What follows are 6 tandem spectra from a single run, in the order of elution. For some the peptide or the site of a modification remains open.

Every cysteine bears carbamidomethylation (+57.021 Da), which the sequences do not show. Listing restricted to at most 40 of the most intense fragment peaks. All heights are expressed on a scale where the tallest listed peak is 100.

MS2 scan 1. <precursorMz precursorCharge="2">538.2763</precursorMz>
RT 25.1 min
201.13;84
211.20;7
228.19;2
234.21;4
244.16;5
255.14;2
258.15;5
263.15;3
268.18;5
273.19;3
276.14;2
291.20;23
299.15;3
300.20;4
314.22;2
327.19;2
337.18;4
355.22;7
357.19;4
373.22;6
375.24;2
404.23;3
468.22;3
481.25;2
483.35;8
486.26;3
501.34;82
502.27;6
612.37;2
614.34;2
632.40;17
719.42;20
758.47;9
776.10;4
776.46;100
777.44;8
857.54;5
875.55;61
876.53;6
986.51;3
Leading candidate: AQ[Deamidated]VGTMPVGSK (probable, 85%)
Precursor error: +0.1 ppm | Backbone bonds with an ion: 6 of 10 | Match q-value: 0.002
Peak assignments:
776.46 y8
201.13 b2
875.55 y9
291.20 y3
719.42 y7
758.47 y8-H2O
777.44 y8 13C
876.53 y9 13C
373.22 y4-NH3
857.54 y9-H2O
244.16 y5 2+
300.20 b3
357.19 b4
234.21 y2
273.19 y3-H2O
986.51 y10-H2O

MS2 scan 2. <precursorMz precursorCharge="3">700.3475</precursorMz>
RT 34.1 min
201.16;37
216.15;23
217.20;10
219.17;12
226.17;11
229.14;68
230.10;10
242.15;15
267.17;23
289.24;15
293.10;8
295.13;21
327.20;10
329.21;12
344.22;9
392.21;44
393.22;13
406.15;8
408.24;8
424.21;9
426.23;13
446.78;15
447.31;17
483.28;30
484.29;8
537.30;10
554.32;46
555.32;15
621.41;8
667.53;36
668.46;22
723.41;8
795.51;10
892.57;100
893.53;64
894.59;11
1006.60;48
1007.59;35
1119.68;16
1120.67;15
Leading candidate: VEYMLQSQIN[Deamidated]PQLAGHGGR (possible, 55%) or VEYMLQSQ[Deamidated]INPQLAGHGGR (unlikely, 20%) or VEYMLQSQINPQ[Deamidated]LAGHGGR (unlikely, 15%)
Peak assignments, assuming the first:
892.57 y9
229.14 b2
893.53 y9 13C
554.32 y6
392.21 b3
201.16 a2
667.53 y7 or y18 3+
483.28 y5
555.32 y6 13C
289.24 y3
242.15 y5 2+
446.78 y9 2+
426.23 y4
393.22 b3 13C
537.30 y6-NH3
795.51 y8
484.29 y5 13C
408.24 y4-H2O
723.41 y14-H2O 2+

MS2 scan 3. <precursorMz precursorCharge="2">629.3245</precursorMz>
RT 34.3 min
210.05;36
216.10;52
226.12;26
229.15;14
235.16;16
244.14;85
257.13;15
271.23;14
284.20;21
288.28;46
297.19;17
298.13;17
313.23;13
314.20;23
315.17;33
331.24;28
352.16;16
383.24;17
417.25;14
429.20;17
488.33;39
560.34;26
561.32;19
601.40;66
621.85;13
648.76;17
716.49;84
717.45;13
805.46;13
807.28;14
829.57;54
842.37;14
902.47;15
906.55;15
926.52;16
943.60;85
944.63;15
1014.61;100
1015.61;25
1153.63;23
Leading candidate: NQ[Deamidated]ANLDLAEIR (possible, 60%) or N[Deamidated]QANLDLAEIR (unlikely, 35%)
Peak assignments, assuming the first:
1014.61 y9
244.14 b2
943.60 y8
716.49 y6
601.40 y5
829.57 y7
216.10 a2
288.28 y2
488.33 y4
315.17 b3
226.12 b2-H2O
1015.61 y9 13C
297.19 b3-H2O
429.20 b4
926.52 y8-NH3
944.63 y8 13C
417.25 y3
271.23 y2-NH3
717.45 y6 13C

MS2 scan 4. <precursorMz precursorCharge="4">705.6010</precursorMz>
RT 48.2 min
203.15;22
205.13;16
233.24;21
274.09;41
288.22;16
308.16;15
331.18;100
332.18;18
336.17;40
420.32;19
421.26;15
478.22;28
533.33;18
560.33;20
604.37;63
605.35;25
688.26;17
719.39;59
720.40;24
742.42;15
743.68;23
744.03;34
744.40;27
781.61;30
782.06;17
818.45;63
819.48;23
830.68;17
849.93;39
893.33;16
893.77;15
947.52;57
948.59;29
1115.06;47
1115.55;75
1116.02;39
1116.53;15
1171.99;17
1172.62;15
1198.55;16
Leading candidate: [Carbamyl]-VMGFIGGTSDRPAPISDKEVDAIMNR (unlikely, 35%)
Peak assignments:
331.18 b3
1115.55 y21 2+
604.37 y5
818.45 y7
719.39 y6
947.52 y8
274.09 b2
744.03 y21 3+
781.61 y22 3+
948.59 y8 13C
478.22 b4
744.40 y13 2+
605.35 y5 13C
720.40 y6 13C
819.48 y7 13C
420.32 y3
533.33 y4
830.68 y23 3+
1171.99 y22 2+
893.33 b9 or y25 3+
1172.62 y10-H2O

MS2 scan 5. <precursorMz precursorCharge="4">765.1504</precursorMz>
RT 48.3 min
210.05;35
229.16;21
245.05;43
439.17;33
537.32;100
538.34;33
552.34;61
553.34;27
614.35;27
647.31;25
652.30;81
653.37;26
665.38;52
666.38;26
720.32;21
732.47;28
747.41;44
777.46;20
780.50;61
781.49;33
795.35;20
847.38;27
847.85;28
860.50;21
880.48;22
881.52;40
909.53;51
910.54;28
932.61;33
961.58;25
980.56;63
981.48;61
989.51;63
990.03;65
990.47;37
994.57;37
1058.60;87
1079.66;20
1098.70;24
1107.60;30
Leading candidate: HTTVLLDEAVNGLNIRPDGIYIDGTFGR with an M+1 precursor (likely, 75%) or HTTVLLDEAVN[Deamidated]GLNIRPDGIYIDGTFGR (unlikely, 15%)
Peak assignments, assuming the first:
537.32 y5
652.30 y6
980.56 b9
989.51 y18 2+
552.34 b5
780.50 b7
665.38 b6
909.53 b8
781.49 b7 13C
538.34 y5 13C
932.61 y17 2+
439.17 b4
910.54 b8 13C
847.85 y15 2+
553.34 b5 13C
666.38 b6 13C
653.37 y6 13C
961.58 b27 3+
1098.70 y10
1079.66 b10

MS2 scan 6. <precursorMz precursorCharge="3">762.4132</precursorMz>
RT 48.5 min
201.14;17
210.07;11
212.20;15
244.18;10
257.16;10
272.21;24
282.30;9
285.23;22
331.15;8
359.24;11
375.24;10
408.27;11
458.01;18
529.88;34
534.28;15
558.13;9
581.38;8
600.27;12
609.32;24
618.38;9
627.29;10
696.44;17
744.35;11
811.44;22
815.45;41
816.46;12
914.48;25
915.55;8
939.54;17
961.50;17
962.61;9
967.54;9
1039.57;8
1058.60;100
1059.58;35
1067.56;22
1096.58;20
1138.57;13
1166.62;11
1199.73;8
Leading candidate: RN[Deamidated]SGLASQVISIPPFQVDLSR (probable, 85%)
Precursor error: +0.1 ppm | Backbone bonds with an ion: 9 of 20 | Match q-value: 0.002
Peak assignments:
1058.60 y9
815.45 b8
1059.58 y9 13C
529.88 y9 2+
914.48 b9
272.21 b2
1096.58 b11-H2O
458.01 b9 2+
961.50 y8
600.27 b6
816.46 b8 13C
359.24 b3
408.27 b8 2+
375.24 y3
244.18 a2 or y2-H2O
962.61 y8 13C
558.13 b11 2+
331.15 a3
915.55 b9 13C

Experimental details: For digestion, trypsin was used. Peptides were fragmented with HCD. MS2 resolution: low (0.5 m/z tolerance).